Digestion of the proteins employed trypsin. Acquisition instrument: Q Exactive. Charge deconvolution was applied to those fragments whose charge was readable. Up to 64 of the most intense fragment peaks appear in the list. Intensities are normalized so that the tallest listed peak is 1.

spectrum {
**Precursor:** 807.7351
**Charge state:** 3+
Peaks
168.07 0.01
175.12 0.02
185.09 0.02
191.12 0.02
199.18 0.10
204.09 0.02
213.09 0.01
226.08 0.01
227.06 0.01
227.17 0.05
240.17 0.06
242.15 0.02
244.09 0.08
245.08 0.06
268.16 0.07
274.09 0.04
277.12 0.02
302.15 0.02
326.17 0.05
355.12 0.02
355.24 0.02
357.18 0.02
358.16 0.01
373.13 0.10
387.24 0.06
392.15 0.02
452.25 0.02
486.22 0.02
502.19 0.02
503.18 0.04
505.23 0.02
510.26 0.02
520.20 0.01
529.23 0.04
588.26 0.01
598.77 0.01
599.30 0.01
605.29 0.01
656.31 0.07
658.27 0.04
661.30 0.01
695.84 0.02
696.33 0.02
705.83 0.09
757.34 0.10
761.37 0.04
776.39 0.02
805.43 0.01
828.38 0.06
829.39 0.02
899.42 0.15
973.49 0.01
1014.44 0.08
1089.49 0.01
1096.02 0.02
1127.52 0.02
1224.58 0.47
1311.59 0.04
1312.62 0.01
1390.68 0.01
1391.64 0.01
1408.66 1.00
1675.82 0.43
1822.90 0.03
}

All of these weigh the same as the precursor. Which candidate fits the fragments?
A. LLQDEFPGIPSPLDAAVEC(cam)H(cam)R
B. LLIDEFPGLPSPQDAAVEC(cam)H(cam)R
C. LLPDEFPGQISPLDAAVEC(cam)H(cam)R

A, peptide LLQDEFPGIPSPLDAAVEC(cam)H(cam)R.

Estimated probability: 0.90
Ion assignments: 175.12 = y1+; 529.23 = y3+; 658.27 = y4+; 757.34 = y5+; 828.38 = y6+; 899.42 = y7+; 1014.44 = y8+; 1127.52 = y9+; 1224.58 = y10+; 1311.59 = y11+; 656.31 = y11++; 1408.66 = y12+; 761.37 = y13++; 1675.82 = y15+; 1822.90 = y16+; 227.17 = b2+; 355.24 = b3+; 599.30 = b5+; 1391.64 = y12-NH3+; 695.84 = y12-H2O++; 696.33 = y12-NH3++; 1089.49 = y19-NH3++; 452.25 = b4-H2O+; 199.18 = a2+; 185.09 = int. PS; 227.06 = int. DE-H2O; 242.15 = int. LQ; 244.09 = int. QD; 245.08 = int. DE; 268.16 = int. PGI; 277.12 = int. EF; 302.15 = int. FPG; 326.17 = int. PLD; 355.12 = int. QDE-H2O; 357.18 = int. LQD; 373.13 = int. QDE; 392.15 = int. DEF; 486.22 = int. LQDE; 510.26 = int. PSPLD; 520.20 = int. QDEF